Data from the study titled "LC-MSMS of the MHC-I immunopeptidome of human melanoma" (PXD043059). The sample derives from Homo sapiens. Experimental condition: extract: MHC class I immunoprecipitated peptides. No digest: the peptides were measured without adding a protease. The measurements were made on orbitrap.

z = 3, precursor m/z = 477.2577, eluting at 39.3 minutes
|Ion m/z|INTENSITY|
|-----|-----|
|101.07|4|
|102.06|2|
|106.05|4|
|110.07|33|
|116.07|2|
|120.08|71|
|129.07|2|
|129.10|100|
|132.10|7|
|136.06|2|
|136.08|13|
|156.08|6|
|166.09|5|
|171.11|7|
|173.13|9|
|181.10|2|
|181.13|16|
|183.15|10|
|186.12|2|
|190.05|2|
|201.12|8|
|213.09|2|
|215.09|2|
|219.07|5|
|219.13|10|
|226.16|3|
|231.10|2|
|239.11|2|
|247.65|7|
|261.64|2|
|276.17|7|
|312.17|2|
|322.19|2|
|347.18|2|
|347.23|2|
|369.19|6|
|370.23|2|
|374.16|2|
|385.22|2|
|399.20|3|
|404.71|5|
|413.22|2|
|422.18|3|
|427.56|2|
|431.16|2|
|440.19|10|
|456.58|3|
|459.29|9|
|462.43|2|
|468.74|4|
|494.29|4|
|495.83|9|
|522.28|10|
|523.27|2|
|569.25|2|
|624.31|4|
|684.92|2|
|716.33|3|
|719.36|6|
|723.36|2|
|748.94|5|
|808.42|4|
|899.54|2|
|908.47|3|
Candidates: {"LRDHTNAQFKSL": "99%"}
PTMs: none | Chemical formula: C62H100N20O19 | Error: +2.7 ppm | Source protein: NADH dehydrogenase [ubiquinone] iron-sulfur protein 3, mitochondrial (NDUFS3, O75489) | Position in protein: 100-111 | Species: Homo sapiens | Neutral mass: 1428.751 Da
Marked peaks:
y1	132.10
y2	219.13
y3	347.23
y4	494.29
y9^2	523.27
b3	385.22
b4	522.28
b4^2	261.64
b5^2	312.17
b6^2	369.19
b7	808.42
b7^2	404.71
b8^2	468.74
y2-H2O	201.12
b6-H2O	719.36
Q immonium	101.07
H immonium	110.07
F immonium	120.08